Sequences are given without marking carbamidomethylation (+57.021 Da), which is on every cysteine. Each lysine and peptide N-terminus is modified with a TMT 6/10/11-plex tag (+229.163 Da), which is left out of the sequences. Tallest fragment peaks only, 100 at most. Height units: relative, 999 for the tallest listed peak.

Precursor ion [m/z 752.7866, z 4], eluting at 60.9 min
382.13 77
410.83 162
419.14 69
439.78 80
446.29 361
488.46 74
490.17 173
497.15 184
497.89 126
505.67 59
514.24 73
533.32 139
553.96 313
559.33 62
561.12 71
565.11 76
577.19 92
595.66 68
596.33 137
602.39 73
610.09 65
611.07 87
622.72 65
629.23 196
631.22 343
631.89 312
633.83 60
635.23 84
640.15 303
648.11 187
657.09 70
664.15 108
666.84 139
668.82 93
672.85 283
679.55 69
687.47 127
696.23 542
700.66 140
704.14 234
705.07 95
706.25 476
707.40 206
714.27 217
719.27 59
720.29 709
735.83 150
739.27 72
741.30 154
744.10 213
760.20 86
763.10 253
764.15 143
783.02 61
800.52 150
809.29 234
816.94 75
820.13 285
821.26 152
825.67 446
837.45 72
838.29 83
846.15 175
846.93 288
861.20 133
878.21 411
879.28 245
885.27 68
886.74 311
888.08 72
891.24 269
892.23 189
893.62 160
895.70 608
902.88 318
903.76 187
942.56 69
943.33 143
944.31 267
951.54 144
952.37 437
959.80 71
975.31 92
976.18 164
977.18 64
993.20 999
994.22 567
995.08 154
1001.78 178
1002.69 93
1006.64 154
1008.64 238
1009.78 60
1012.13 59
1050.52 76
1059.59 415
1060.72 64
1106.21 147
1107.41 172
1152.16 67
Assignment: MESEGGADDS[Phospho]AEEGDLLDDDDNEDR [99%]
Modifications: phosphorylation on S10
Calculated mass: 3007.1237 Da
Intensity explained: 47%
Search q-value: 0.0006
Source protein: Heterogeneous nuclear ribonucleoproteins C1/C2 (HNRNPC, P07910)
Species: Homo sapiens
Fragment matches: {"419.14": "y3", "648.11": "y5", "763.10": "y6", "878.21": "y7", "993.20": "y8", "497.15": "y8^2+", "1106.21": "y9", "610.09": "y10^2+", "696.23": "y12^2+", "825.67": "y14^2+", "944.31": "y16^2+", "1001.78": "y17^2+", "1059.59": "y18^2+", "490.17": "b2", "577.19": "b3", "706.25": "b4", "820.13": "b6", "891.24": "b7", "809.29": "b13^2+", "895.70": "b15^2+", "976.18": "y8-NH3", "760.20": "b13-H3PO4^2+", "846.15": "b15-H3PO4^2+", "902.88": "b16-H3PO4^2+", "861.20": "y15^2+ or y7-NH3", "707.40": "b4 M+1", "764.15": "y6 M+1", "821.26": "b6 M+1", "879.28": "y7 M+1", "892.23": "b7 M+1", "977.18": "y8-NH3 M+1", "994.22": "y8 M+1"}

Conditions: Sample species: Homo sapiens. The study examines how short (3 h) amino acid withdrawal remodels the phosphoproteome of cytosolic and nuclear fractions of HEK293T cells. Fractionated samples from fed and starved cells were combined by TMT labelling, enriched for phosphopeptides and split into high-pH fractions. Experimental condition: strain: HEK293T; material: cells; extract: phosphopeptide enrichment (Fe-NTA); fraction: 1. enzyme=trypsin. Spectra were acquired by CID fragmentation; the instrument was Orbitrap Fusion Lumos. MS2 resolution: low (0.5 m/z tolerance).